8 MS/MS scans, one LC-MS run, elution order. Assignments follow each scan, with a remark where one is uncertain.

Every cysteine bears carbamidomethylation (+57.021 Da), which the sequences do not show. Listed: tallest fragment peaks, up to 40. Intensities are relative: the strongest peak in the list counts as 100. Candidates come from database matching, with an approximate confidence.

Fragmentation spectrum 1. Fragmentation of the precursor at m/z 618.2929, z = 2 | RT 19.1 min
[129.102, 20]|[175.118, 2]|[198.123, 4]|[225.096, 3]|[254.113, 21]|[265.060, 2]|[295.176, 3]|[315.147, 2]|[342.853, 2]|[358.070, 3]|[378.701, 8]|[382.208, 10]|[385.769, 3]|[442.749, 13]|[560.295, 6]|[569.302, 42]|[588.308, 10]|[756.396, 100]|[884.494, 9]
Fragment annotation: 175.118: y1+, 254.113: b3-H3PO4+, 265.060: b2+, 378.701: y8++, 382.208: b4-H3PO4+, 442.749: y9++, 569.302: precursor-H3PO4++, 588.308: y6+, 756.396: y8+, 884.494: y9+
Call: S(ph)PSKPASAPASR [85%]
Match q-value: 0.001; Protein: Microtubule-associated protein 4 (MAP4, P27816); Protein positions: 787-798; Termini: one end was not made by the enzyme

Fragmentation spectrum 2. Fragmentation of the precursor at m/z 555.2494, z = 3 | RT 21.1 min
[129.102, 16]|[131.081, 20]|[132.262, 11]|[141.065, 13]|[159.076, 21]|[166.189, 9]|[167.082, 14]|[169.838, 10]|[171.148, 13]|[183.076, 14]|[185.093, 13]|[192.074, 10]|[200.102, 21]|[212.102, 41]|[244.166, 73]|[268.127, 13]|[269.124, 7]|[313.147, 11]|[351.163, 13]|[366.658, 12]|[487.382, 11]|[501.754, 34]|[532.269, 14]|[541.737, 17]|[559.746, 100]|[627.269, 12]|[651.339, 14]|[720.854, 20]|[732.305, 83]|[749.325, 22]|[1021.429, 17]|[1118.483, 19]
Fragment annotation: 129.102: y1-H2O+, 131.081: a2+, 141.065: b2-H2O+, 159.076: b2+, 167.082: PS-H2O internal, 185.093: PS internal, 200.102: AQ internal, 212.102: b3-H2O+, 244.166: y2+, 366.658: y6++, 559.746: y10++, 732.305: y6+, 1021.429: y9+, 1118.483: y10+
Call: ASAQSTPSTTPHSS(ph)PK [75%]; alternatively ASAQSTPSTTPHS(ph)SPK [15%]
Protein: Putative monooxygenase p33MONOX (KIAA1191, Q96A73); Protein positions: 170-185

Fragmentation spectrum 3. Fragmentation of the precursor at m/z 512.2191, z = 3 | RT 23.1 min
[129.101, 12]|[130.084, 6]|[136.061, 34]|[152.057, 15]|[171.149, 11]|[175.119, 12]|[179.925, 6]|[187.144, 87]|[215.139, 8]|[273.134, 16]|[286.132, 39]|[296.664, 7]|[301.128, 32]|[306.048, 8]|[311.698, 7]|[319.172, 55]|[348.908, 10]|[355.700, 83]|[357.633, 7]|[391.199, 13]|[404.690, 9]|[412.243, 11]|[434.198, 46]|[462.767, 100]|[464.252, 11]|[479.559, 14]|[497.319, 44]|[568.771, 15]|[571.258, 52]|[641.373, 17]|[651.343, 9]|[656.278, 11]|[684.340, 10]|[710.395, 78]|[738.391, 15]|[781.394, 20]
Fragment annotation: 175.119: y1+, 273.134: a2+, 286.132: y5++, 301.128: b2+, 319.172: y3+, 391.199: y7++, 434.198: y4+, 479.559: precursor-H3PO4+++, 568.771: y11-H3PO4++, 571.258: y5+, 656.278: b6-H3PO4+, 684.340: y6+, 781.394: y7+
Call: HYGSQT(ph)PLHDGSR [65%]; alternatively HYGS(ph)QTPLHDGSR [30%]
Protein: Transcription elongation factor SPT5 (SUPT5H, O00267); Protein positions: 801-813

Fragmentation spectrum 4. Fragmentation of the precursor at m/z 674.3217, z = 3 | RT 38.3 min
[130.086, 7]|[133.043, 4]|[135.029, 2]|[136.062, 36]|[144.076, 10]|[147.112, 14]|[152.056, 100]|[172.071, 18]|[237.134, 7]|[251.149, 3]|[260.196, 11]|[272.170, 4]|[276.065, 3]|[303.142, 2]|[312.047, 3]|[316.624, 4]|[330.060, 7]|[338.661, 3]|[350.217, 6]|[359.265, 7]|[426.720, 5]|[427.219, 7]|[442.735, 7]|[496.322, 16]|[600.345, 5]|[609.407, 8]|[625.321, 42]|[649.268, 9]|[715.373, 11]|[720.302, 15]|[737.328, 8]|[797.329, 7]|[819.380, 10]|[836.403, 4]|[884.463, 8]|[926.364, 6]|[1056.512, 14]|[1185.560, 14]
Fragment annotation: 130.086: y1-NH3+, 133.043: Imm-C(cam), 144.076: a1+, 147.112: y1+, 172.071: b1+, 237.134: HV internal, 251.149: IH internal, 260.196: y2+, 276.065: DC internal, 350.217: IHV internal, 359.265: y3+, 442.735: y7++, 496.322: y4+, 609.407: y5+, 649.268: b11++, 720.302: b6-NH3+, 737.328: b6+, 819.380: b7-NH3+, 836.403: b7+, 884.463: y7+, 1056.512: y9+, 1185.560: y10+
Call: (carb)-QQTQHAVEGDCDIHVLK [85%]
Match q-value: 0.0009; Protein: Alpha-2-HS-glycoprotein (AHSG, P12763); Protein positions: 104-120

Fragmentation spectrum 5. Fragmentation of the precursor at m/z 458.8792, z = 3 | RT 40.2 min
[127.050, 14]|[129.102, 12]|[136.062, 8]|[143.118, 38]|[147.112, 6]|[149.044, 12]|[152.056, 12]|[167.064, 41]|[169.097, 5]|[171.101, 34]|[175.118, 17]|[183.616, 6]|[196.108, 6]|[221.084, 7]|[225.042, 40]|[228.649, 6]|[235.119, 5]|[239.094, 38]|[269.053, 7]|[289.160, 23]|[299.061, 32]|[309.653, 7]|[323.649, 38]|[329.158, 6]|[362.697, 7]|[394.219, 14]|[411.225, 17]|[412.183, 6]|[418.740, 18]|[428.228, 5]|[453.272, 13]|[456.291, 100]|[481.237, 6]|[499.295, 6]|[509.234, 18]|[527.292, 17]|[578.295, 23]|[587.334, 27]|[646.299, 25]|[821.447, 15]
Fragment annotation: 175.118: y1+, 228.649: y4++, 269.053: b2+, 362.697: y6++, 411.225: y7++, 456.291: y4+, 587.334: y5+, 821.447: y7+
Call: TS(ph)PTSPHMPALR [80%]; alternatively TSPTS(ph)PHMPALR [10%]; alternatively T(ph)SPTSPHMPALR [10%]
Protein: Transcription factor SOX-5 (SOX5, P35711); Protein positions: 410-421

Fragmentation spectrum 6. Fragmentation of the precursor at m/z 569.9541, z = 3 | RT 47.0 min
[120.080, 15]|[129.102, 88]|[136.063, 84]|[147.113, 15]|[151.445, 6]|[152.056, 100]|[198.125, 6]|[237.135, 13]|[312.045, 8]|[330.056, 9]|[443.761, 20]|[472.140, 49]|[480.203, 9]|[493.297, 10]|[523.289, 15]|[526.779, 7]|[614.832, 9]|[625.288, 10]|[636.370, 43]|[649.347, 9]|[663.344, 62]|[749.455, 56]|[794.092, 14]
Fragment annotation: 120.080: Imm-F, 129.102: y1-H2O+, 147.113: y1+, 198.125: b2-H3PO4+, 443.761: y8++, 480.203: b9++, 493.297: y9++, 523.289: y5+, 614.832: y12++, 625.288: b7-H3PO4+, 636.370: y6+, 649.347: y13-H2O++, 749.455: y7+
Call: KS(ph)PSAGDVHILTGFAK [75%]; alternatively KSPS(ph)AGDVHILTGFAK [25%]
Protein: Phosphatidylinositide phosphatase SAC2 (INPP5F, Q9Y2H2); Protein positions: 939-954

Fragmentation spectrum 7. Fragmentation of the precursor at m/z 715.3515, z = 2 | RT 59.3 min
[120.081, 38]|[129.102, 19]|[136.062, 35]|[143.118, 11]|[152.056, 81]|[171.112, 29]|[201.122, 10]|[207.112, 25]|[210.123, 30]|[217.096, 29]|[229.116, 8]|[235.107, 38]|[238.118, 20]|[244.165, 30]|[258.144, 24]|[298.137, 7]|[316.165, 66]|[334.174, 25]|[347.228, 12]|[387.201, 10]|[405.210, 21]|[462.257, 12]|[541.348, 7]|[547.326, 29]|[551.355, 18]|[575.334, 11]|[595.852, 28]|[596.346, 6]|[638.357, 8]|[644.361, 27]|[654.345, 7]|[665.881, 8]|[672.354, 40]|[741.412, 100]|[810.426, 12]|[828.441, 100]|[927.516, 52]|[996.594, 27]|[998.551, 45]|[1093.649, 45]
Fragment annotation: 120.081: Imm-F, 129.102: y1-H2O+, 143.118: VA-CO internal, 171.112: VA internal, 201.122: LS internal, 207.112: a2+, 217.096: b2-H2O+, 229.116: LD internal, 235.107: b2+, 258.144: SVA internal, 316.165: b3-H2O+, 334.174: b3+, 347.228: y3+, 387.201: b4-H2O+, 405.210: b4+, 462.257: y4+, 575.334: y5+, 644.361: y6-H3PO4+, 741.412: y7-H3PO4+, 828.441: y8-H3PO4+, 927.516: y9-H3PO4+, 998.551: y10-H3PO4+
Call: FSVAVSPS(ph)LDLSK [90%]; alternatively FSVAVS(ph)PSLDLSK [5%]
Protein: Filamin-A (FLNA, P21333); Protein positions: 961-973; Termini: one end was not made by the enzyme

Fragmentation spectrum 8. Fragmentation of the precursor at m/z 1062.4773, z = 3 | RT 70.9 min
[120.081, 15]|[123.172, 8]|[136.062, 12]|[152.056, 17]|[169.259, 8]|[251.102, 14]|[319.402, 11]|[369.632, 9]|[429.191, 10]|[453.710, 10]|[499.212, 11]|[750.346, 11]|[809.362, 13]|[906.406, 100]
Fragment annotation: 120.081: Imm-F, 251.102: b2+, 429.191: y3+, 453.710: y8++, 499.212: PSQAD internal, 809.362: y7+, 906.406: y8+
Call: SYIEGYVPSQADVAVFEAVSS(ph)PPPADLCH [35%]; alternatively SYIEGYVPSQADVAVFEAVS(ph)SPPPADLCH [10%]; alternatively SYIEGYVPS(ph)QADVAVFEAVSSPPPADLCH [5%]; alternatively SYIEGY(ph)VPSQADVAVFEAVSSPPPADLCH [5%]

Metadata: The sample was sourced from Homo sapiens. The sample: material: cancer cell line. The proteins were cleaved with trypsin. The experiment used Q Exactive Plus as its mass spectrometer.